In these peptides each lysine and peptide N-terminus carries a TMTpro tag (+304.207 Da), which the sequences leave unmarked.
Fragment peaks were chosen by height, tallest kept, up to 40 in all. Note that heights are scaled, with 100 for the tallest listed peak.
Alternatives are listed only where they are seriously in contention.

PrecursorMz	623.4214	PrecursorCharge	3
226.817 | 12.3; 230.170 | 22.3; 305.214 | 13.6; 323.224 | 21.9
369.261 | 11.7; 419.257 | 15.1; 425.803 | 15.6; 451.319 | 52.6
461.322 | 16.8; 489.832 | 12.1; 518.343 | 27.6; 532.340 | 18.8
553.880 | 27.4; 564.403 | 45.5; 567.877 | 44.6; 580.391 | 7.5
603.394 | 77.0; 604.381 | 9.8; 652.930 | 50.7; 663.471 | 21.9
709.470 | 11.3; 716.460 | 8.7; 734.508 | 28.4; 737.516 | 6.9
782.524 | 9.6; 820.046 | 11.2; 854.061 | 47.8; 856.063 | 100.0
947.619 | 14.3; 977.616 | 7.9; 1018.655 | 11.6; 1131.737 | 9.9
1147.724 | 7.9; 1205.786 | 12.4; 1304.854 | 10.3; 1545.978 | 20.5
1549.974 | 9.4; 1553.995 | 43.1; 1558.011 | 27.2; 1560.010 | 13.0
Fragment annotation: 603.39 [b(7) 2+] | 451.32 [y(1)] | 652.93 [b(8) 2+] | 564.40 [y(2)] | 567.88 [b(6) 2+] | 734.51 [y(4)] | 518.34 [b(5) 2+] | 663.47 [y(3)] | 461.32 [b(3) 2+] | 425.80 [b(2) 2+] | 947.62 [y(7)] | 305.21 [tag ion] | 1205.79 [b(7)] | 489.83 [b(4) 2+] | 369.26 [b(1) 2+] | 1018.66 [y(8)] | 709.47 [b(9) 2+] | 1304.85 [b(8)] | 1131.74 [y(9)] | 737.52 [b(1)]
Potential peptides: {"KLAGGVAVIK": "confident"}
PTMs: only the fixed ones
Monoisotopic mass: 1867.2440 Da
Precursor error: -0.9 ppm
Matched intensity: 53%
Bonds covered: 9 of 9
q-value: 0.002
Precursor neutral mass: 1867.242 Da
Specificity: one end was not made by the enzyme
Stretches of unproven order: none

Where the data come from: Proteins were proteolysed with trypsin. Instrument | Orbitrap Fusion Lumos.